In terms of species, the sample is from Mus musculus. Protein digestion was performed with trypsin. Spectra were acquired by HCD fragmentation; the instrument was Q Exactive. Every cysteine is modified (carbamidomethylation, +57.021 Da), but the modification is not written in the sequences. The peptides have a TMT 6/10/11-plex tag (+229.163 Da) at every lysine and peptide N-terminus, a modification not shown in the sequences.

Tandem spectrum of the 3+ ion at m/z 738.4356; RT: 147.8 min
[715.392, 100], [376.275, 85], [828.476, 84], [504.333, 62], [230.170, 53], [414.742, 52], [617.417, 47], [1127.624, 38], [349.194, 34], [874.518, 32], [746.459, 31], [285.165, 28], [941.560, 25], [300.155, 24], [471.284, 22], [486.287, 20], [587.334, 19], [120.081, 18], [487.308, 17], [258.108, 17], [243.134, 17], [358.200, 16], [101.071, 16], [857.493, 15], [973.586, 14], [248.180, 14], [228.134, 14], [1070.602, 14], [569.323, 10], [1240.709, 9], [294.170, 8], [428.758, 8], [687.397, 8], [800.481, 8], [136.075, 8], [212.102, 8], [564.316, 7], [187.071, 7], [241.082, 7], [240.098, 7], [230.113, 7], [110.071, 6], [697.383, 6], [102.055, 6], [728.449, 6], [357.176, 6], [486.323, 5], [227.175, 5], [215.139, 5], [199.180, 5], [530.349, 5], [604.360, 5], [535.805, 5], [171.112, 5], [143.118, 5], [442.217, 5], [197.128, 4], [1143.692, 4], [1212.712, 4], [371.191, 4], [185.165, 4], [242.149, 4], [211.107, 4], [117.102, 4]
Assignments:
* 376.275 = y(1)
* 504.333 = y(2)
* 617.417 = y(3)
* 746.459 = y(4)
* 874.518 = y(5)
* 973.586 = y(6)
* 1143.692 = y(8)
* 486.287 = b(3)
* 587.334 = b(4)
* 715.392 = b(5)
* 828.476 = b(6)
* 941.560 = b(7)
* 1070.602 = b(8)
* 1127.624 = b(9)
* 1240.709 = b(10)
* 486.323 = y(2)-H2O
* 487.308 = y(2)-NH3
* 728.449 = y(4)-H2O
* 857.493 = y(5)-NH3
* 428.758 = y(5)-H2O^2
* 569.323 = b(4)-H2O
* 697.383 = b(5)-H2O
* 687.397 = a(5)
* 800.481 = a(6)
* 1212.712 = a(10)
* 143.118 = internal GL-CO
* 171.112 = internal GL
* 187.071 = internal EG
* 199.180 = internal LL-CO
* 212.102 = internal TQ-H2O
* 215.139 = internal LE-CO
* 227.175 = internal LL
* 228.134 = internal VQ
* 230.113 = internal TQ
* 240.098 = internal QE-H2O
* 242.149 = internal QL
* 243.134 = internal LE
* 258.108 = internal QE
* 300.155 = internal LEG
* 357.176 = internal VQE
* 371.191 = internal QEL
* 101.071 = imm Q
* 102.055 = imm E
* 230.170 = intact tag
Sequences that fit:
1) GQATQLLEGLVQELQK 0.99
Modified residues: only the fixed ones | Chemical formula: C92[13C]8H171N23[15N]2O30 | Cleavages seen: 13 of 15 | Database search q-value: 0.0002 | Source protein: Signal transducer and activator of transcription 5A (Stat5a, P42230) | Residues: 55-70 | Taxon: Mus musculus | Order not fixed by the main ion series: G1-A3